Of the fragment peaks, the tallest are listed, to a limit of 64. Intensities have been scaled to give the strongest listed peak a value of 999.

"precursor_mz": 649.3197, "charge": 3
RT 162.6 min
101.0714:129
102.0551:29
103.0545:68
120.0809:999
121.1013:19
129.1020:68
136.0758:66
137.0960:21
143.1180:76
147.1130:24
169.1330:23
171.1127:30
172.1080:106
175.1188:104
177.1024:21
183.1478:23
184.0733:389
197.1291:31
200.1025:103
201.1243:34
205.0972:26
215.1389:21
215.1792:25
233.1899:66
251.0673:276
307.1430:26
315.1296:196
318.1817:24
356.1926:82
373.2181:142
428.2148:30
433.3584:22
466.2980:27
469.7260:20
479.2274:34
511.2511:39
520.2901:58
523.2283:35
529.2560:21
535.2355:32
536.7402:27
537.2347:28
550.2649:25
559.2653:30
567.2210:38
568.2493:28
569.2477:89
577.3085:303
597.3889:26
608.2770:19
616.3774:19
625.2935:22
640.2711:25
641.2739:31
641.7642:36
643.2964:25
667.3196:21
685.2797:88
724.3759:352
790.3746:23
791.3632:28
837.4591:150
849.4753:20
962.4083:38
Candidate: [+57.0215]-AADLTNFDGFLFGFPTR (0.70)
Explained peaks:
101.0714:129 a1
102.0551:29 unassigned
103.0545:68 unassigned
120.0809:999 Imm-F
121.1013:19 unassigned
129.1020:68 unassigned
136.0758:66 unassigned
137.0960:21 unassigned
143.1180:76 unassigned
147.1130:24 unassigned
169.1330:23 unassigned
171.1127:30 unassigned
172.1080:106 a2
175.1188:104 y1
177.1024:21 internal-GF-CO
183.1478:23 unassigned
184.0733:389 unassigned
197.1291:31 internal-LT-H2O
200.1025:103 b2
201.1243:34 unassigned
205.0972:26 internal-GF
215.1389:21 internal-LT
215.1792:25 unassigned
233.1899:66 unassigned
251.0673:276 unassigned
307.1430:26 unassigned
315.1296:196 b3
318.1817:24 internal-GFL
356.1926:82 y3-NH3
373.2181:142 y3
428.2148:30 b4
433.3584:22 unassigned
466.2980:27 unassigned
469.7260:20 unassigned
479.2274:34 unassigned
511.2511:39 b5-H2O
520.2901:58 y4
523.2283:35 unassigned
529.2560:21 b5
535.2355:32 unassigned
536.7402:27 unassigned
537.2347:28 unassigned
550.2649:25 unassigned
559.2653:30 unassigned
567.2210:38 unassigned
568.2493:28 unassigned
569.2477:89 unassigned
577.3085:303 y5
597.3889:26 unassigned
608.2770:19 unassigned
616.3774:19 unassigned
625.2935:22 b6-H2O
640.2711:25 unassigned
641.2739:31 unassigned
641.7642:36 unassigned
643.2964:25 b6
667.3196:21 unassigned
685.2797:88 unassigned
724.3759:352 y6
790.3746:23 b7
791.3632:28 unassigned
837.4591:150 y7
849.4753:20 unassigned
962.4083:38 b9

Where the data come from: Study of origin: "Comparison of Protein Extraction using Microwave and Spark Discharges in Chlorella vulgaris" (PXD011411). The sample was obtained from Chlorella vulgaris. Sample conditions: material: whole cells; treatment: spark discharge; extract: pellet; time: directly processed. The digest was prepared with trypsin. Acquisition: HCD on Q Exactive.